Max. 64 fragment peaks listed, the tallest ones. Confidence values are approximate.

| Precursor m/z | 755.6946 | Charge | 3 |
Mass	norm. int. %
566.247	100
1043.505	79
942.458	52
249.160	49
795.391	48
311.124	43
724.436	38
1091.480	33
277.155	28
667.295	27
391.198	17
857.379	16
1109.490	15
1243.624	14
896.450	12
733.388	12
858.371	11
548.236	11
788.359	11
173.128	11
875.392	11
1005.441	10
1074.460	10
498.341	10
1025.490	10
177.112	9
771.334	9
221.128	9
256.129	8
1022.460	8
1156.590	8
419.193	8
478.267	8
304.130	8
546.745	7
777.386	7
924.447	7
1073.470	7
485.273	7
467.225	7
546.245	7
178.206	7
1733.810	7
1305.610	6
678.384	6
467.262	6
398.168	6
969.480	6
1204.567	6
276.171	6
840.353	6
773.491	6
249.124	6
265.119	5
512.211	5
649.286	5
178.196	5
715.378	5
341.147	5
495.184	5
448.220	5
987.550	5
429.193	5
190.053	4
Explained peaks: 311.124 is y2 +YE, 566.247 is y5 +PGT, 667.295 is y6 +T, 795.391 is y7 +K, 942.458 is y8 +F, 1043.505 is y9 +T, 1156.590 is y10 +I, 1243.624 is y11 +S, 277.155 is b2 +YL, 391.198 is b3 +N, 448.220 is b4 +G, 788.359 is b7 +PNE, 875.392 is b8 +S, 1022.460 is b9 +F, 1109.490 is b10 +S, 548.236 is y5-H2O, 649.286 is y6-H2O, 777.386 is y7-H2O, 924.447 is y8-H2O, 1025.490 is y9-H2O, 771.334 is b7-NH3, 857.379 is b8-H2O, 858.371 is b8-NH3, 1005.441 is b9-NH3, 1091.480 is b10-H2O, 1204.567 is b11-H2O, 1305.610 is b12-H2O, 249.160 is a2, 221.128 is int. TF-CO, 249.124 is int. TF, 256.129 is int. TPG, 265.119 is int. TY, 276.171 is int. FK, 341.147 is int. PNE, 398.168 is int. GPNE, 419.193 is int. PGTY, 478.267 is int. TFKT
Best hit: YLNGPNESFSITFKTPGTYE (0.99)
Molecular formula: C104H149N23O34
Precursor mass error: -0.8 ppm
Intensity explained: 76%
Bond coverage: 13 of 19
Neutral mass: 2264.062 Da

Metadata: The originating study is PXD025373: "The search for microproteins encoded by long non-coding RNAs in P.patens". The sample originates from Physcomitrium patens. The sample: material: gametophore; extract: endogenous peptides. Proteolytic digestion was not part of the sample preparation. Which instrument and fragmentation? Q Exactive HF and HCD.